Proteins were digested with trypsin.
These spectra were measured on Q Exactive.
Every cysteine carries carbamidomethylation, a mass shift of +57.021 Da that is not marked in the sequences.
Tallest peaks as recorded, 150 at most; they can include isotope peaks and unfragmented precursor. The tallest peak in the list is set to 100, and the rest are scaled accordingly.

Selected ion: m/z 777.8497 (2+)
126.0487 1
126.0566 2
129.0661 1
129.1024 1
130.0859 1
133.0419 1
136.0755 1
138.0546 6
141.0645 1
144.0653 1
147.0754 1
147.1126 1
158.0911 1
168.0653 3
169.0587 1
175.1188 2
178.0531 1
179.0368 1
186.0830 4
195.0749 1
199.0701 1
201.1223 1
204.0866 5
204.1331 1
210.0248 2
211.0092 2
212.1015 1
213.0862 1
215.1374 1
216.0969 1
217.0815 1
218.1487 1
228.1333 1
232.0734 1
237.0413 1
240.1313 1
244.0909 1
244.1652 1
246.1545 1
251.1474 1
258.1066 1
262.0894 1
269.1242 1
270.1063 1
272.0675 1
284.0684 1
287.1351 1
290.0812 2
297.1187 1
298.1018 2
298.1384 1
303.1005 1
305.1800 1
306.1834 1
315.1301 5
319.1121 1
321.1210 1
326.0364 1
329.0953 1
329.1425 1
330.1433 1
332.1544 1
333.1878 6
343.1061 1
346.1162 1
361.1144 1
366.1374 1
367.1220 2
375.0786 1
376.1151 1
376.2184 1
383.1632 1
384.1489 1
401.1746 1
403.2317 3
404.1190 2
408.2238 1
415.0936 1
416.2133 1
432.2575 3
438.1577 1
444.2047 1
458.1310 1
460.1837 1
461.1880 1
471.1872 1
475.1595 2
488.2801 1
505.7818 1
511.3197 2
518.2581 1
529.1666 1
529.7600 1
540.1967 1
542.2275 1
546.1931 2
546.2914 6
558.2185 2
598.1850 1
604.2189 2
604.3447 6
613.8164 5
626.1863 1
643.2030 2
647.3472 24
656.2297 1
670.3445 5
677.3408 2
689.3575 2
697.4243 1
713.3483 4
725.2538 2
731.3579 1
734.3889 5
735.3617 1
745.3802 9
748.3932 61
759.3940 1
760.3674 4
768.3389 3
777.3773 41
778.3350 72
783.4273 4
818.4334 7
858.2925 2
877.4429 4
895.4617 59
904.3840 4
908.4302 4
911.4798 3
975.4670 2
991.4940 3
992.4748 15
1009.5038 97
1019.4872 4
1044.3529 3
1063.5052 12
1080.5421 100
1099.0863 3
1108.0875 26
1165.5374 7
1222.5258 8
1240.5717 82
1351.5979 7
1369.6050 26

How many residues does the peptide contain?
The peptide has 14 residues.

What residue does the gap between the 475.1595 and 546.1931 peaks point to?
The residue mass of alanine (A) is 71.0371, which matches the gap of 71.0336.

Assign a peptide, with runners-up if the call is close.
ANECANFTTNVSAR [0.99]

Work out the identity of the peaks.
1080.5421 (y(10)), 1009.5038 (y(9)), 1240.5717 (y(11)), 748.3932 (y(7)), 895.4617 (y(8)), 1369.6050 (y(12)), 647.3472 (y(6)), 992.4748 (y(9)-NH3), 1063.5052 (y(10)-NH3), 1351.5979 (y(12)-H2O), 333.1878 (y(3)), 315.1301 (b(3)), 877.4429 (y(8)-H2O), 432.2575 (y(4)), 991.4940 (y(9)-H2O), 175.1188 (y(1)), 298.1018 (b(3)-NH3), 475.1595 (b(4)), 290.0812 (int(EC)), 546.1931 (b(5)), 458.1310 (b(4)-NH3), 297.1187 (b(3)-H2O), 244.0909 (int(NE)), 346.1162 (int(CAN)), 343.1061 (int(ECA-H2O)), 529.1666 (b(5)-NH3), 246.1545 (y(2)), 272.0675 (int(EC-H2O)), 169.0587 (b(2)-NH3), 416.2133 (int(TTNV)), 361.1144 (int(ECA)), 232.0734 (int(CA)), 158.0911 (a(2)), 133.0419 (imm(C(cam))), 287.1351 (a(3)), 216.0969 (int(TN))